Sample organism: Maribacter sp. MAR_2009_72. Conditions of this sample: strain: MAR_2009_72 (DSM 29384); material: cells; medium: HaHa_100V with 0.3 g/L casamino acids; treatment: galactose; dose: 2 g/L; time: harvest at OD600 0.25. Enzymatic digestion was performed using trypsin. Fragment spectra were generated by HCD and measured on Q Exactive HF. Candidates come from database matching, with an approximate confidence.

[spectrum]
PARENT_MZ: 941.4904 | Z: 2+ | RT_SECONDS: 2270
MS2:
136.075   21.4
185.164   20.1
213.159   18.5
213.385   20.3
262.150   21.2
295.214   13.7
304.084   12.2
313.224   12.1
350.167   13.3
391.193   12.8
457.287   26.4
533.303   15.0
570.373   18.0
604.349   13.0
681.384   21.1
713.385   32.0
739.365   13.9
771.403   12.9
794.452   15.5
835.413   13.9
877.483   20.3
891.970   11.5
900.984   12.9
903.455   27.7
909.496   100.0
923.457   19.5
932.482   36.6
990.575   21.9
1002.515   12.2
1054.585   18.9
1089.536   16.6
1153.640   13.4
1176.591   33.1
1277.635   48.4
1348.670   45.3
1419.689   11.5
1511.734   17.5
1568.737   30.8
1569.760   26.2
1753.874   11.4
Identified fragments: {"parent-CH4SO^2": 909.496, "parent-H2O^2": 932.482, "y14^2": 713.385, "y4": 457.287, "y14-CH4SO^2": 681.384, "a2": 185.164, "y9": 1054.585, "b2": 213.159, "y5": 570.373, "y7": 794.452, "y16^2": 835.413, "y10": 1153.640, "y17^2": 891.970}
Potential peptides:
1. VLEDGGSAVLM[+15.9949]SHLGRPK (fairly confident)
Residues the ladder does not order: E3-D4, G5-A8, L10-M11, S12-H13, G15-K18